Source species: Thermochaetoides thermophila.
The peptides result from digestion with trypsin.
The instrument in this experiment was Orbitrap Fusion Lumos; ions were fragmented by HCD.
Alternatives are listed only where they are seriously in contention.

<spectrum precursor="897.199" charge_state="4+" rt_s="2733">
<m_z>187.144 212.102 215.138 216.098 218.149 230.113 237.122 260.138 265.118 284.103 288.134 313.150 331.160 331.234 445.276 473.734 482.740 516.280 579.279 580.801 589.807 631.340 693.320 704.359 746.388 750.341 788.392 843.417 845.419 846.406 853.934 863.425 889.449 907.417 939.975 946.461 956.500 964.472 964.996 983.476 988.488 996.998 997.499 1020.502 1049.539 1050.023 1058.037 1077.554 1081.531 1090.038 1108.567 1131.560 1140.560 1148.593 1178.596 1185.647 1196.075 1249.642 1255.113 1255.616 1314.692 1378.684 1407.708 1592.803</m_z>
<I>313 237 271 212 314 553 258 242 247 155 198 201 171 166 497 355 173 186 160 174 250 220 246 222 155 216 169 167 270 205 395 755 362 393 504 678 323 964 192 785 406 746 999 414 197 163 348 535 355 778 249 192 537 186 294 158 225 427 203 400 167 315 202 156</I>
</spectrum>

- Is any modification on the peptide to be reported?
  Yes, the peptide has oxidation on M26.

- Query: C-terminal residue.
  K = lysine.

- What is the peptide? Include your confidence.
  - YTDKANGLTLTQTWNTANTLETKIEM[+15.9949]ADNLAK (confidence 0.99)

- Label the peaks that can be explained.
  218.149 = y2, 331.234 = y3, 445.276 = y4, 631.340 = y6, 907.417 = y8, 1020.502 = y9, 1148.593 = y10, 1249.642 = y11, 1378.684 = y12, 746.388 = y13++, 1592.803 = y14, 853.934 = y15++, 889.449 = y16++, 939.975 = y17++, 996.998 = y18++, 1090.038 = y19++, 1140.560 = y20++, 1255.113 = y22++, 265.118 = b2, 579.279 = b5, 693.320 = b6, 750.341 = b7, 863.425 = b8, 964.472 = b9, 482.740 = b9++, 1077.554 = b10, 1178.596 = b11, 589.807 = b11++, 1407.708 = b13, 704.359 = b13++, 843.417 = y8-CH4SO, 956.500 = y9-CH4SO, 1131.560 = y10-NH3, 1185.647 = y11-CH4SO, 1314.692 = y12-CH4SO, 964.996 = y18-CH4SO++, 1058.037 = y19-CH4SO++, 1081.531 = y19-NH3++, 1108.567 = y20-CH4SO++, 1196.075 = y21-NH3++, 845.419 = b8-H2O, 946.461 = b9-H2O, 473.734 = b9-H2O++, 580.801 = b11-H2O++, 788.392 = b14-H2O++, 237.122 = a2, 187.144 = int(LT-CO), 212.102 = int(TQ-H2O), 215.138 = int(LT), 216.098 = int(NT), 230.113 = int(TQ), 260.138 = int(TW-CO), 288.134 = int(TW), 313.150 = int(TQT-H2O), 331.160 = int(TQT), 997.499 = y18++ 13C, 1255.616 = y22++ 13C

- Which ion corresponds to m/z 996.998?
  m/z 996.998 is y18++: the last 18 residues (NTANTLETKIEMADNLAK), charge 2+.

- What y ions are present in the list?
  y2, y3, y4, y6, y8, y9, y10, y11, y12, y13, y14, y15, y16, y17, y18, y19, y20 and y22.

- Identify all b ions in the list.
  b2, b5, b6, b7, b8, b9, b10, b11 and b13.

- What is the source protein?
  Mitochondrial outer membrane protein porin (CTHT_0063120, G0SEB1, Chaetomium thermophilum), residues 61 to 92.